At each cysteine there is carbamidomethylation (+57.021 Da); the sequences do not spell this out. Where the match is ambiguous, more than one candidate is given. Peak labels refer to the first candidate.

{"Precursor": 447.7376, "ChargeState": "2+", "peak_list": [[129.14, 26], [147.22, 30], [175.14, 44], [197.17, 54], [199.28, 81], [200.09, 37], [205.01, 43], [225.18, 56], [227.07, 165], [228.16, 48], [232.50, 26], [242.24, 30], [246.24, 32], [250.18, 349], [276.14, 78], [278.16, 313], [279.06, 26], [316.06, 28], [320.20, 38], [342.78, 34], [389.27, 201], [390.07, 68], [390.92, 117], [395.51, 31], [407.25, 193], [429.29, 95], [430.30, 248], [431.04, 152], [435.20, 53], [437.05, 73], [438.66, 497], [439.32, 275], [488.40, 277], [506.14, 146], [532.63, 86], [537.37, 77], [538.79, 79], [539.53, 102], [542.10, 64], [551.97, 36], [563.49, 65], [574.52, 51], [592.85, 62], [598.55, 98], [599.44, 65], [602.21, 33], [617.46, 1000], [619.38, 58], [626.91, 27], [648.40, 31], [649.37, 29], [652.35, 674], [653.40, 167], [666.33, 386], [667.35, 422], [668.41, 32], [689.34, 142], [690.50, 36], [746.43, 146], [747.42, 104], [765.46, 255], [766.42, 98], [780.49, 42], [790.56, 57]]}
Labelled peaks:
- 175.14: y1
- 276.14: y2
- 389.27: y3
- 488.40: y4
- 617.46: y5
- 780.49: y6
- 390.92: y6^2
- 278.16: b2
- 407.25: b3
- 506.14: b4
- 619.38: b5
- 250.18: a2
- 438.66: p-H2O^2
ID: NYEVLTR (prob. 99%)
PTMs: none; Chemical formula: C39H63N11O13; Calculated mass: 893.4607 Da; Precursor mass error: -0.0 ppm; Matched intensity: 39%; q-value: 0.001

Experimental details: Material from Oryza sativa was analysed. Conditions of this sample: material: undifferentiated cultured cells; extract: tryptic digest. Digest: trypsin. Acquisition instrument: LTQ Orbitrap. The fragment scans are low resolution (about ±0.5 m/z).